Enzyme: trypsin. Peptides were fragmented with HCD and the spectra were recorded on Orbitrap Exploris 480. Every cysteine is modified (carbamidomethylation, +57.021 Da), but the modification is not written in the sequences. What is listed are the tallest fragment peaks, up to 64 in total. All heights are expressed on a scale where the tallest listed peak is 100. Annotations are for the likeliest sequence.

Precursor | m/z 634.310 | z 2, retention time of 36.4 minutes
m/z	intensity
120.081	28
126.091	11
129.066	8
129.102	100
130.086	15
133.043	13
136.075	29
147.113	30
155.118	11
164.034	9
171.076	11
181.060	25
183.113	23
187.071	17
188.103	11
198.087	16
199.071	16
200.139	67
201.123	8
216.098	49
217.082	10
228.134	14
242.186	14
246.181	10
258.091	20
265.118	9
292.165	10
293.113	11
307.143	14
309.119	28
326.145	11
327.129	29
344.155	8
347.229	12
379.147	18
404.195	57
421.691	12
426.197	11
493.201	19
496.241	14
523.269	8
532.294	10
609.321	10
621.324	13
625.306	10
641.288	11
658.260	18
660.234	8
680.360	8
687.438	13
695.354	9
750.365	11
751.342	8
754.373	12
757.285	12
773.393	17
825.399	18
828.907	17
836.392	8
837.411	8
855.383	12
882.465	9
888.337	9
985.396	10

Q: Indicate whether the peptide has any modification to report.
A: No modifications to list.

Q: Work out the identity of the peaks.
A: y4 496.241; y5 609.321; y7 825.399; b2 216.098; b3 344.155; y2-H2O 187.071; y7-H2O^2 404.195; b2-H2O 198.087; b2-NH3 199.071; b3-H2O 326.145; b3-NH3 327.129; b4-NH3 426.197; b6-H2O 641.288; b7-H2O 754.373; b8-H2O 882.465; b9-H2O^2 523.269; a2 188.103; precursor-H2O^2 625.306; immonium Y 136.075

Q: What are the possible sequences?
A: QSQVSELKYEG (99%)

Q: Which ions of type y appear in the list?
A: y4, y5 and y7.

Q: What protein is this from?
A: Glycinin G4 (GY4, P02858, Glycine max), residues 533 to 543.